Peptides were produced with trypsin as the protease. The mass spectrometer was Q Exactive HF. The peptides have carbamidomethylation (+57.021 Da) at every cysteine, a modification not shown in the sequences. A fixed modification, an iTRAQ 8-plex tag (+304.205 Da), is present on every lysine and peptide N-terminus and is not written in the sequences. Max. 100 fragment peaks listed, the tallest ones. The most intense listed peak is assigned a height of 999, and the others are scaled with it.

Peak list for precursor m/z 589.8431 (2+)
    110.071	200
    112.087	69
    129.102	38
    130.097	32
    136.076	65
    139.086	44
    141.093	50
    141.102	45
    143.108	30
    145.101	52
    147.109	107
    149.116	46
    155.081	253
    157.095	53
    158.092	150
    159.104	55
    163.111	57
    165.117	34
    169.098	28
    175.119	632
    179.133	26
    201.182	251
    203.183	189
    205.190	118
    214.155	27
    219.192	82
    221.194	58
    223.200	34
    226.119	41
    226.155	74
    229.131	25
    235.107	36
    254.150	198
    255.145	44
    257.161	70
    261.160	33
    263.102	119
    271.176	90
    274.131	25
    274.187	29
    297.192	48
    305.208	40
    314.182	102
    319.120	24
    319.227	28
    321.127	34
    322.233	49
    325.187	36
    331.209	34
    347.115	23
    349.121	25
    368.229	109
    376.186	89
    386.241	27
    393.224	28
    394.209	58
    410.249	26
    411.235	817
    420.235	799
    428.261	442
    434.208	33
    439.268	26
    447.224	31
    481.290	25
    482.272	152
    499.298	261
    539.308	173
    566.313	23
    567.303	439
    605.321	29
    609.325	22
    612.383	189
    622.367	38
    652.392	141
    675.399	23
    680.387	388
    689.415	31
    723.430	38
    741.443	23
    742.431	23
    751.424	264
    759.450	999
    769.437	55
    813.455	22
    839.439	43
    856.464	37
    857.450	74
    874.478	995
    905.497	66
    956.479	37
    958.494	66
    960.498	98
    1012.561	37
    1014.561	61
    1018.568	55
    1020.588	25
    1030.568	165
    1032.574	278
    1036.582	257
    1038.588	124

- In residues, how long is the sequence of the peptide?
  It has 8 residues.

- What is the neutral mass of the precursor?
  1177.672 Da, which is the difference m/z − 1.00728 multiplied by 2.

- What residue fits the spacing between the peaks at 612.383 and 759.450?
  Observed difference: 147.067. Matching residue: phenylalanine (F). Residue mass: 147.068.

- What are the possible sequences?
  {"DFLAPGVR": 0.99}

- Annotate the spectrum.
  y(1) 175.119; y(2) 274.187; y(3) 331.209; y(4) 428.261; y(5) 499.298; y(6) 612.383; y(7) 759.450; b(1) 420.235; b(2) 567.303; b(3) 680.387; b(4) 751.424; b(6) 905.497; y(1)-17 158.092; y(2)-17 257.161; y(3)-17 314.182; y(4)-18 410.249; y(4)-17 411.235; y(5)-17 482.272; y(7)-17 742.431; a(2) 539.308; a(3) 652.392; a(4) 723.430; int. GV-28 129.102; int. AP-28 141.102; int. PG 155.081; int. GV 157.095; int. AP 169.098; int. APG 226.119; int. PGV 254.150; int. FL 261.160; int. APGV 325.187; imm(R-17) 112.087

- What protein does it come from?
  Uncharacterized protein (LOC102181962, A0A452EHF7), residues 171 to 178; it is shared, with other genes numbering 2.

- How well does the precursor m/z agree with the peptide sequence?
  The deviation from the calculated m/z of 589.8454 is -3.9 ppm.